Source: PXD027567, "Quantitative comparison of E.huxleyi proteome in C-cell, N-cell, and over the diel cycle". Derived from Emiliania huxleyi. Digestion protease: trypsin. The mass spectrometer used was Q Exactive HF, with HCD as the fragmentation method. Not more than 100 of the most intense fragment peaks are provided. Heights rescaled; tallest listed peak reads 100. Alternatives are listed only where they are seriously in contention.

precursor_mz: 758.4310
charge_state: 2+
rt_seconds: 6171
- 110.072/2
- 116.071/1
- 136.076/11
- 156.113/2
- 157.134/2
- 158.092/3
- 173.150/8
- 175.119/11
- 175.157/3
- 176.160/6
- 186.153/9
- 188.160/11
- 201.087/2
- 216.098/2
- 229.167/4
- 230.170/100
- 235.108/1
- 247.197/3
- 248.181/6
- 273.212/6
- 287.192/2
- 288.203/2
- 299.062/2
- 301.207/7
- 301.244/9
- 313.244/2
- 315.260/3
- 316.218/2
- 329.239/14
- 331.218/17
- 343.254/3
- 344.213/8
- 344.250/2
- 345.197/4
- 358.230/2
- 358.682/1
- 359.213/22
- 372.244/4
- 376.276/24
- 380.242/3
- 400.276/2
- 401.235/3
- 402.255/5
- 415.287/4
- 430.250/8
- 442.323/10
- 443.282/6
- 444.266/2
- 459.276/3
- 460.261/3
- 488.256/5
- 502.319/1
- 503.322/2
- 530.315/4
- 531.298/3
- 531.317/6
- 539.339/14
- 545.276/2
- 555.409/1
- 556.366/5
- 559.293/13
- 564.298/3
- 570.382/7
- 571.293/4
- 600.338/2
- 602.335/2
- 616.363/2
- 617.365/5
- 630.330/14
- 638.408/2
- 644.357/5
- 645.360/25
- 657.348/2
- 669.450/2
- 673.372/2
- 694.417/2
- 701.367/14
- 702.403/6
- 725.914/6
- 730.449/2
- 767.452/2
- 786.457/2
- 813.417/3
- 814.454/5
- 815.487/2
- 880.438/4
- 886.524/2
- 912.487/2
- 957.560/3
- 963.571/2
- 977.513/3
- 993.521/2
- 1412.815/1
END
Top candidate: [+229.1629]-EAEAAIYYK[+229.1629] (0.99)
Modified residues: a TMT 6/10/11-plex tag on the N-terminus and a TMT 6/10/11-plex tag on K9; Elemental formula: C65[13C]8H112N12[15N]2O20; Intensity explained: 48%; Bond coverage: 8 of 8; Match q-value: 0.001; Protein match: Pyruvate kinase (EMIHUDRAFT_70323, R1FQ88); Position in protein: 375-383
Fragment matches: 136.076 [imm(Y)]; 230.170 [tag ion]; 331.218 [a1]; 359.213 [b1]; 376.276 [y1]; 402.255 [a2]; 430.250 [b2]; 531.298 [a3]; 539.339 [y2]; 559.293 [b3]; 602.335 [a4]; 630.330 [b4]; 673.372 [a5]; 701.367 [b5]; 702.403 [y3]; 786.457 [a6]; 814.454 [b6]; 815.487 [y4]; 886.524 [y5]; 957.560 [y6]; 977.513 [b7]